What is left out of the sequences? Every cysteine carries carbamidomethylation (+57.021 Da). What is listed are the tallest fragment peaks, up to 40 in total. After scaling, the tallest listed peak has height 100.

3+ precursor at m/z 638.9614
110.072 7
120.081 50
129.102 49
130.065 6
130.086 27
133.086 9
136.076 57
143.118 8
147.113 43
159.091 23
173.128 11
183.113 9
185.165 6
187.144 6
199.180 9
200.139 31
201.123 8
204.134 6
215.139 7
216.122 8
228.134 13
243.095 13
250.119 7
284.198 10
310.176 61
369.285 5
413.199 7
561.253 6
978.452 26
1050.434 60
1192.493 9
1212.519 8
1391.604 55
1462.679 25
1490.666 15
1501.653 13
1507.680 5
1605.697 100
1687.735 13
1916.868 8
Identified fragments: 147.11 is y1 | 310.18 is y2 | 1212.52 is y11 | 1501.65 is y14 | 1687.74 is y15 | 228.13 is b2 | 1050.43 is b9 | 1391.60 is b13 | 1490.67 is b14 | 1605.70 is b15 | 129.10 is y1-H2O | 130.09 is y1-NH3 | 200.14 is a2 | 1462.68 is a14 | 120.08 is immonium F | 136.08 is immonium Y | 159.09 is immonium W
What it could be: {"NLWAAFPPDVAGNVDYK and a calcium ion in place of two protons (+37.947 Da), position not fixed by the fragments": "strong"}

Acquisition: The biological material was derived from Danio rerio. Conditions of this sample: material: larval heads. Enzyme used for proteolysis: trypsin. Spectra from Q Exactive. Fragment peaks have been charge-reduced to 1+ wherever their charge could be determined.